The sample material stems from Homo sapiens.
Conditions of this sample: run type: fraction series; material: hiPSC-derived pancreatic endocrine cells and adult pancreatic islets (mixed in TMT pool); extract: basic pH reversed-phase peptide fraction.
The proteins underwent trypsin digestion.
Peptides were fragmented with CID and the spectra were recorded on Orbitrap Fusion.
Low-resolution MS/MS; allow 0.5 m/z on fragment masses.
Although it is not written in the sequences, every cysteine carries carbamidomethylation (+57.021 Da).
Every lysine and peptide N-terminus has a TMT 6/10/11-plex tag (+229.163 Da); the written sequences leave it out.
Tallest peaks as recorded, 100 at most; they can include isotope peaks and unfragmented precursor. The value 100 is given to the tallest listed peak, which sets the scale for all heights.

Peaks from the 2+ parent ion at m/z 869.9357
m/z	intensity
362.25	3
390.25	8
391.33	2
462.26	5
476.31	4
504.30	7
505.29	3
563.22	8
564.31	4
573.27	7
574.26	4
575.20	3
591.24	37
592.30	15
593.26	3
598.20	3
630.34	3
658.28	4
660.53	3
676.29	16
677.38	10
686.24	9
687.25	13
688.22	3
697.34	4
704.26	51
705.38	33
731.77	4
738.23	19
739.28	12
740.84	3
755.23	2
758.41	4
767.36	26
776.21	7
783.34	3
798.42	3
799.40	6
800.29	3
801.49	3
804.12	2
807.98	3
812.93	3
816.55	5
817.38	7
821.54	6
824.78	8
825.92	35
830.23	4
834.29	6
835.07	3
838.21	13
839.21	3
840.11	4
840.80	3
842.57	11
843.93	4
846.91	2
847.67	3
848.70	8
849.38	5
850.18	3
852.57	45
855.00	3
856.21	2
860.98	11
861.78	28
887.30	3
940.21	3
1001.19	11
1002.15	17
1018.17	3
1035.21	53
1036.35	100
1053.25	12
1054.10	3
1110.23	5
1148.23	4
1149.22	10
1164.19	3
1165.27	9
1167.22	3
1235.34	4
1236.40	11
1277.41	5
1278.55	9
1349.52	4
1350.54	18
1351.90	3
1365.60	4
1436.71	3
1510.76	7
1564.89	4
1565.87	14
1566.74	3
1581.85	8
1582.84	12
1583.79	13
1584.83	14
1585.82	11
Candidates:
1) CNSIPAEYISAER: 99%
Calculated mass: 1737.8559 Da
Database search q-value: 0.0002
Source protein: Plexin-A3 (PLXNA3, P51805)
Taxon: Homo sapiens
Order not shown by the fragments: A6-E7, Y8-I9, S10-R13
Fragment annotation: a1+ at 362.25, b1+ at 390.25, b1+ M+1 at 391.33, y4+ at 462.26, b2+ at 504.30, b2+ M+1 at 505.29, a3+ at 563.22, b3-H2O+ at 573.27, b3+ at 591.24, b3+ M+1 at 592.30, a4+ at 676.29, b4-H2O+ at 686.24, b4-NH3+ at 687.25, b4-NH3+ M+1 at 688.22, b4+ at 704.26, y6+ at 738.23, y6+ M+1 at 739.28, b5-H2O+ at 783.34, b5+ at 801.49, y7-H2O+ at 849.38, y7-H2O+ M+1 at 850.18, prec-H2O++ at 860.98, prec-NH3++ at 861.78, b7+ at 1001.19, y9+ at 1035.21, b9+ at 1277.41, y12+ at 1349.52